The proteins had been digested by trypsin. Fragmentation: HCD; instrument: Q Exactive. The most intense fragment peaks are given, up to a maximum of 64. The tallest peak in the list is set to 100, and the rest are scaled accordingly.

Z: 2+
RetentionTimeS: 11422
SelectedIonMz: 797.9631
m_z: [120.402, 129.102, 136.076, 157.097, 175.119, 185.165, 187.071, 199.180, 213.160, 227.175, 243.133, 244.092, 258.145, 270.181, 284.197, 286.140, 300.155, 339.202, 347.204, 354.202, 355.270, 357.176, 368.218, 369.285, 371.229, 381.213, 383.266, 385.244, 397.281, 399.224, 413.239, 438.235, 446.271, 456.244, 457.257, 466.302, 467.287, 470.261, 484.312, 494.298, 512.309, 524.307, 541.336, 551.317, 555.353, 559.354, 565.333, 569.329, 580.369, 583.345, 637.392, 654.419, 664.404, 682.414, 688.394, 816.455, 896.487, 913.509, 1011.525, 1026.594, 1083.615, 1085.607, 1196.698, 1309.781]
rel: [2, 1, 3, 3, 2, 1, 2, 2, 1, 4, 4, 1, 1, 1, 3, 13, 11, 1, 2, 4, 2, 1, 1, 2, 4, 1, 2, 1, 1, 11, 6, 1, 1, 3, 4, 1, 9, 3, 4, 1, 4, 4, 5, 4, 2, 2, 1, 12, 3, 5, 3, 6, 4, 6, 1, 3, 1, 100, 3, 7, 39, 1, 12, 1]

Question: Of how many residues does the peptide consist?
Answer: The peptide has 16 residues.

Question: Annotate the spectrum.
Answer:
| m/z | ion |
|---|---|
| 129.102 | a2 |
| 157.097 | b2 |
| 175.119 | y1 |
| 187.071 | internal GE |
| 199.180 | internal LL-CO |
| 227.175 | internal LL |
| 243.133 | internal EL |
| 258.145 | a3 |
| 284.197 | internal LLG |
| 286.140 | b3 |
| 300.155 | internal GEL |
| 339.202 | internal LPGA |
| 371.229 | a4 |
| 381.213 | b4-H2O |
| 385.244 | internal LISA |
| 397.281 | internal LLGL |
| 399.224 | b4 |
| 413.239 | internal GELL |
| 446.271 | y4 |
| 457.257 | y9++ |
| 484.312 | a5 |
| 494.298 | b5-H2O |
| 512.309 | b5 |
| 541.336 | a6 |
| 551.317 | b6-H2O |
| 559.354 | y5 |
| 569.329 | b6 |
| 654.419 | a7 |
| 664.404 | b7-H2O |
| 682.414 | b7 |
| 688.394 | y6 |
| 816.455 | y8 |
| 896.487 | y9-NH3 |
| 913.509 | y9 |
| 1026.594 | y10 |
| 1083.615 | y11 |
| 1196.698 | y12 |
| 1309.781 | y13 |

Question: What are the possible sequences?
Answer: VGELLGLPGAELISAR - secure, 99%